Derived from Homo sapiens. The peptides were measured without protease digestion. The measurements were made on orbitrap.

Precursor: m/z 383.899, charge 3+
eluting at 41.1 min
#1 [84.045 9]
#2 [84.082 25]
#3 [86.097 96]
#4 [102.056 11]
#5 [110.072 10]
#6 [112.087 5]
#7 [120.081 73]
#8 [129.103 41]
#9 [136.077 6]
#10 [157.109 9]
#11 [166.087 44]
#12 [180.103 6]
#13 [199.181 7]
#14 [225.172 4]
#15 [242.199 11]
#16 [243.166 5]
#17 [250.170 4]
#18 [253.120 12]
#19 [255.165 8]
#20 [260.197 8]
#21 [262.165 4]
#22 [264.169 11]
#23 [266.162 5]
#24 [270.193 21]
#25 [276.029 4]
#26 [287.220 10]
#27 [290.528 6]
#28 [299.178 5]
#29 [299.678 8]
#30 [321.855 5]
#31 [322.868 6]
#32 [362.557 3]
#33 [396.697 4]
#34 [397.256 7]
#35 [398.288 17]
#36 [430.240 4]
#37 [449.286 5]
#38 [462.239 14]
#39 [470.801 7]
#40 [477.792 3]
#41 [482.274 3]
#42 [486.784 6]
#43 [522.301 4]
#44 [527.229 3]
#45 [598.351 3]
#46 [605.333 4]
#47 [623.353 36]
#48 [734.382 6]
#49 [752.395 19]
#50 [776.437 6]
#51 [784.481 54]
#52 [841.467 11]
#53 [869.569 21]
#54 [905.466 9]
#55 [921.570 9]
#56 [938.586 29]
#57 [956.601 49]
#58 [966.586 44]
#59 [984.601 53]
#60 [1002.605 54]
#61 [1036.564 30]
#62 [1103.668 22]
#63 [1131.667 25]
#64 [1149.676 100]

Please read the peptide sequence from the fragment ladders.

A precursor at m/z 383.899 with charge 3+ means a neutral mass of 1148.675 Da.

The y series is read from the C-terminus and starts from water plus a proton (19.018):
y1 166.087: +147.069 = F
y2 253.120: +87.033 = S
y4 522.301: +269.181 = tentatively L/I + R, order unknown
y5 623.353: +101.052 = T
y6 752.395: +129.042 = E
Subtracting the last y ion from MH+: 397.29 = an unread stretch

Take a proton (1.007) as the start and read the b series from the N-terminus:
b2 270.193: +269.186 = tentatively L/I + R, order unknown
b3 398.288: +128.095 = K
b 784.481: +386.193 = an unread stretch
b 984.601: +200.120 = tentatively L/I + S, or T + V, order unknown
Subtracting water and the last b ion from MH+: 147.07 = F

Between the cleavages of b 784.481 and y 522.301, by the precursor mass: 156.09 = R
Between the cleavages of b 784.481 and y 253.120, by the precursor mass: 113.09 = L/I

Partial sequence: {269.186}KETRLSF. Leu and Ile weigh the same, so both are written L.

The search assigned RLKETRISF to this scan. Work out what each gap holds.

269.186: RL, 269.185 by calculation
The peptide's calculated mass is 1148.667 Da.

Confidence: 0.99
Peak labels:
1149.676  prec+
86.097  L/I immonium
120.081  F immonium
784.481  b(6)+
984.601  b(8)+
956.601  a(8)+
166.087  y(1)+
966.586  b(8)-H2O+
623.353  y(5)+
84.082  K-NH3 immonium
270.193  b(2)+
752.395  y(6)+
398.288  b(3)+
253.120  y(2)+
242.199  a(2)+
264.169  b(4)++
102.056  E immonium
84.045  E-H2O immonium
255.165  b(4)-H2O++
734.382  y(6)-H2O+
449.286  b(7)++
112.087  R-NH3 immonium
522.301  y(4)+